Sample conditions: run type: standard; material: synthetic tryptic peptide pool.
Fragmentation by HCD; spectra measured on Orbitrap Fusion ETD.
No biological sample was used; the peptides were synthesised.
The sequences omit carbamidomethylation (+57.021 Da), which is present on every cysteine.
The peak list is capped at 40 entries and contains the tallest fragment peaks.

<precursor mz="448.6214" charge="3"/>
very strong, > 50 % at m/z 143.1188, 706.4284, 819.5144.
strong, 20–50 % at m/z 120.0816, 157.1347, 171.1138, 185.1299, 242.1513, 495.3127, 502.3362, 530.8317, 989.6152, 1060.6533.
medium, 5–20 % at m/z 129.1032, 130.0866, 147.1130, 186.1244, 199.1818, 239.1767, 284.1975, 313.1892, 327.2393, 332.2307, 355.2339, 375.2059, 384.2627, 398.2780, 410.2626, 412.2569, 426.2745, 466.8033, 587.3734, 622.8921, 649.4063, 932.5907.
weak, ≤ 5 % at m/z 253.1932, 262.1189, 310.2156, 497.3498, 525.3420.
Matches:
- GLLKLLSGASTKR	low
Observed mass: 1342.842 Da
Peak assignments:
143.1188 → a2
171.1138 → b2
284.1975 → b3
530.8317 → y10 2+
587.3734 → y11 2+
1060.6533 → y10